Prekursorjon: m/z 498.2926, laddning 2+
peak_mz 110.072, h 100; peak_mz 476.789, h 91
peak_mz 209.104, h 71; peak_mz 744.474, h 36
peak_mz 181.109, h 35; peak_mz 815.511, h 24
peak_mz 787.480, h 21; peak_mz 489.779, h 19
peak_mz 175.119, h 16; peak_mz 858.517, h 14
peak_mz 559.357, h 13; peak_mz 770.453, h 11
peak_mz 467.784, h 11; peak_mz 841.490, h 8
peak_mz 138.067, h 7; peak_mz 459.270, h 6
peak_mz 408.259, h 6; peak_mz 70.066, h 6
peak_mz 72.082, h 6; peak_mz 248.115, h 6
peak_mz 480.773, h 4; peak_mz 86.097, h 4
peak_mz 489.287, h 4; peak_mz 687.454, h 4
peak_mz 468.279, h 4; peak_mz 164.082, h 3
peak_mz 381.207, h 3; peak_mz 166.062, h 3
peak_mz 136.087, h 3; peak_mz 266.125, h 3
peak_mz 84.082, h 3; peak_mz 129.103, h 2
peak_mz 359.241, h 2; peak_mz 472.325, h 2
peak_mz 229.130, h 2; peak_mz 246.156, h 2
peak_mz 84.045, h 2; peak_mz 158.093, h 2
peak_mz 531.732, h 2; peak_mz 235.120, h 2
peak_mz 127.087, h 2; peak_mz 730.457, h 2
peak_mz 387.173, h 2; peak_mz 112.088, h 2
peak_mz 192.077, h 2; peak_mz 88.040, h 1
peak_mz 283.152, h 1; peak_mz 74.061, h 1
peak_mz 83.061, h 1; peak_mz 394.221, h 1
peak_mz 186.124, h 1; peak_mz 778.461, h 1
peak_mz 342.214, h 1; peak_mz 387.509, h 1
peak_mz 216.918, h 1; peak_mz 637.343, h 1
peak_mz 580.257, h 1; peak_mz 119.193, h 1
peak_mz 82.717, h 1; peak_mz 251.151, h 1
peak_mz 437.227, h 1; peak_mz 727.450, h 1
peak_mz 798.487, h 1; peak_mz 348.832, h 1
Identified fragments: L/I immonium at 86.097, H immonium at 110.072, R-NH3 immonium at 112.088, y1-NH3 at 158.093, y1 at 175.119, a2 at 181.109, b2 at 209.104, y2-NH3 at 229.130, y2 at 246.156, b3-H2O at 248.115, b3 at 266.125, y3-NH3 at 342.214, y3 at 359.241, b4 at 437.227, y4 at 472.325, p-H2O++ at 489.287, p-NH3++ at 489.779, y5 at 559.357, b6 at 637.343, y6 at 730.457, y7-NH3 at 770.453, y7 at 787.480, y8-NH3 at 841.490, y8 at 858.517
Rank 1: HAGK(carb)SLLAR (confidence 90%)
Monoisotopic mass: 994.5672 Da; Backbone bonds with an ion: 8 of 8; Source protein: sulfate adenylyltransferase (cysNC, A0A0S4KP79); Location: 471-479; Neutral mass: 994.571 Da

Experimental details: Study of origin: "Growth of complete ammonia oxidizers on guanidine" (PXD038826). organism=Candidatus Nitrospira inopinata. enzyme=trypsin. Note that the data were acquired on Q Exactive HF with HCD fragmentation.